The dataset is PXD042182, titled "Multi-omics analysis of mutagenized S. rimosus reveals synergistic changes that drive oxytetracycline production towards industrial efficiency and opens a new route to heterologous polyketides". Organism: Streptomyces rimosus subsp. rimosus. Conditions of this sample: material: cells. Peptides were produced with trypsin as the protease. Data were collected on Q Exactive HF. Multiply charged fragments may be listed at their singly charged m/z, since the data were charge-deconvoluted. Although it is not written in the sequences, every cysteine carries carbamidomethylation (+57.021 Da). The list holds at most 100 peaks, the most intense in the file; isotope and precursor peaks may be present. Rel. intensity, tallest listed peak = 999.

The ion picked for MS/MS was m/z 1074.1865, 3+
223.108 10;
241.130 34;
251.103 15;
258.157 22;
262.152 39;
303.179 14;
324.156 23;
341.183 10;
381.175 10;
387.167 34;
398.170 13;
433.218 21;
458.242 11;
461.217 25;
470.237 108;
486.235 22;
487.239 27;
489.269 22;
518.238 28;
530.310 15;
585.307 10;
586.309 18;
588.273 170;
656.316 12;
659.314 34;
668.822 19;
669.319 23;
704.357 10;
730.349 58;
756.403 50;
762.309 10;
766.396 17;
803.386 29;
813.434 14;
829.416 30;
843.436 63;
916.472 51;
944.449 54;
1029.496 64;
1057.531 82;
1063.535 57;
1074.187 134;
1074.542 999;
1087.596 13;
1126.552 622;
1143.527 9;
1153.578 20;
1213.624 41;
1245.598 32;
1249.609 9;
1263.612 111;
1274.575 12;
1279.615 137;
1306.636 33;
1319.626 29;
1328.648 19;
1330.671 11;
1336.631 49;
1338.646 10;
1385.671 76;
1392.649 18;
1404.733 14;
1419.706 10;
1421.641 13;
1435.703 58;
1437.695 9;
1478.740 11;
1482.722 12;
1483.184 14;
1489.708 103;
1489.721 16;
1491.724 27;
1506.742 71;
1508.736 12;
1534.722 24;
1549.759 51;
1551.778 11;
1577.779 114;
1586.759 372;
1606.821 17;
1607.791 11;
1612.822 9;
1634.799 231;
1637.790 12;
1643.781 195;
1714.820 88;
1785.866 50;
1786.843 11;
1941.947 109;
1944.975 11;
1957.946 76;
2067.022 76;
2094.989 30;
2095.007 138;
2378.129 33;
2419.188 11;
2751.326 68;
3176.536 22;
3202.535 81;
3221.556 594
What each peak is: 241.130 (b2-NH3) | 258.157 (b2) | 303.179 (y3) | 324.156 (PPE internal) | 381.175 (GPPE internal) | 461.217 (PPEH internal) | 470.237 (b4) | 518.238 (PEHPG internal) | 530.310 (y5) | 656.316 (b5) | 668.822 (b11++) | 669.319 (b11++ isotope) | 756.403 (y7) | 803.386 (b6) | 843.436 (y8) | 916.472 (b7) | 1029.496 (y10) | 1063.535 (b8) | 1074.187 (precursor+++) | 1126.552 (y11) | 1245.598 (y12-H2O) | 1263.612 (y12) | 1279.615 (b10) | 1336.631 (b11) | 1392.649 (y13) | 1435.703 (b12) | 1478.740 (a13) | 1489.708 (y14) | 1489.721 (b13-NH3) | 1506.742 (b13) | 1577.779 (b14) | 1586.759 (y15) | 1634.799 (b15) | 1643.781 (y16) | 1714.820 (y17) | 1785.866 (y18) | 1941.947 (y20) | 1957.946 (b18) | 2067.022 (a19) | 2095.007 (b19) | 2378.129 (b22) | 2751.326 (y26)
First choice: TRPDWFLFTDGVAAGPPEHPGESPEQVGAR
Conf.: 99%
Mods: none
Elemental formula: C144H210N40O45
Theoretical neutral mass: 3219.5374 Da
Protein's organism: Streptomyces rimosus
Measured neutral mass: 3219.538 Da
Residues whose order the peaks leave open: T1-R2, P3-D4, T9-D10, G21-E22, P24-E25, Q26-V27, G28-R30